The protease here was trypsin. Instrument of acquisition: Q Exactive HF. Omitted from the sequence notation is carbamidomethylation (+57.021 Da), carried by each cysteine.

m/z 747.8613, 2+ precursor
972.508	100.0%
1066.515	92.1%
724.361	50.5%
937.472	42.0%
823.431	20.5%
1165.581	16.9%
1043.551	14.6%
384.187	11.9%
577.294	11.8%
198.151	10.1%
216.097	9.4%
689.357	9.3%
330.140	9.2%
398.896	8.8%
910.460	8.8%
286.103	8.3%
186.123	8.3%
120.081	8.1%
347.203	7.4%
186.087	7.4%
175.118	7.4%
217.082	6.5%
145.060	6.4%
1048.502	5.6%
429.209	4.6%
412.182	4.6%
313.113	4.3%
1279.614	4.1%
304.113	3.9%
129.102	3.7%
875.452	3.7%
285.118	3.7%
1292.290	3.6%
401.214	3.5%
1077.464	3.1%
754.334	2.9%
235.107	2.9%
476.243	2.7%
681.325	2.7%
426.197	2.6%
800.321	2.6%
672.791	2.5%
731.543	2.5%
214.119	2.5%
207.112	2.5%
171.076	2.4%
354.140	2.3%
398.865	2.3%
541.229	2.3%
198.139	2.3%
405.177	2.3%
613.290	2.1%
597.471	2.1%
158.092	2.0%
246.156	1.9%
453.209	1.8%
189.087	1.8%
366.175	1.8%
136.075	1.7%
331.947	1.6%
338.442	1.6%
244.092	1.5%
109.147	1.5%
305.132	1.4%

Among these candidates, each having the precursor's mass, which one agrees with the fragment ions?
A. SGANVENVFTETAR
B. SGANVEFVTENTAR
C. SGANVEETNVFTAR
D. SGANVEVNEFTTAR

Candidate A. Looking at matched b and y ions, we get 15 for A, 11 for B, 11 for C and 12 for D.

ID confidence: very high, 99%
Fragment matches: 120.081 = immonium F, 145.060 = b2, 158.092 = y1-NH3, 175.118 = y1, 186.087 = internal AN, 186.123 = internal NV-CO, 214.119 = internal NV, 216.097 = b3, 244.092 = internal EN, 246.156 = y2, 313.113 = b4-NH3, 330.140 = b4, 347.203 = y3, 401.214 = a5, 412.182 = b5-NH3, 429.209 = b5, 476.243 = y4, 541.229 = b6-NH3, 577.294 = y5, 724.361 = y6, 754.334 = b8-NH3, 823.431 = y7, 937.472 = y8, 1048.502 = y9-H2O, 1066.515 = y9, 1165.581 = y10, 1279.614 = y11
Likely interfering peptide: SESFAPSVGNELTR/2 at m/z 747.36, with 217.082 = b2, 304.113 = b3, 689.357 = y6, 875.452 = y8, 972.508 = y9, 1043.551 = y10